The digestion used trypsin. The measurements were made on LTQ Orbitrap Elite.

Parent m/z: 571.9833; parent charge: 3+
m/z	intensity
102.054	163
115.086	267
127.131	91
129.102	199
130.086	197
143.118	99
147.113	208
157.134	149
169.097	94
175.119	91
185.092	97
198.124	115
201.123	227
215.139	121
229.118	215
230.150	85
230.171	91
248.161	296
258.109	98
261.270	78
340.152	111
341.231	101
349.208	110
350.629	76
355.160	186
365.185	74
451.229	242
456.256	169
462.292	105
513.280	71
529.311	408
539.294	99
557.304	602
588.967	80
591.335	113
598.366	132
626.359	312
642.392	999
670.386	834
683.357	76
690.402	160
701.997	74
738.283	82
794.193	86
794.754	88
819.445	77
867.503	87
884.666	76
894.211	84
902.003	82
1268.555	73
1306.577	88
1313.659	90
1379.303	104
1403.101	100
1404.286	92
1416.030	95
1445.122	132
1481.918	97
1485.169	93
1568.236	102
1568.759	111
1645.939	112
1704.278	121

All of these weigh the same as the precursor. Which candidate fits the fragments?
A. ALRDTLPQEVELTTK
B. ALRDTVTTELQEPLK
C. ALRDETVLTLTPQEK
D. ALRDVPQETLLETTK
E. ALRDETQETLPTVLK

A fits best. Matched b and y ions stand at 11 for A, 4 for B, 3 for C, 6 for D and 3 for E.

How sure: firm, 99%
Fragment matches: y1 at 147.113; y2 at 248.161; y3 at 349.208; y4 at 462.292; y5 at 591.335; y6 at 690.402; y7 at 819.445; b3 at 341.231; b4 at 456.256; b5 at 557.304; b6 at 670.386; y1-H2O at 129.102; y1-NH3 at 130.086; y2-H2O at 230.150; b5-H2O at 539.294; a2 at 157.134; a5 at 529.311; a6 at 642.392; internal PQE at 355.160; immonium E at 102.054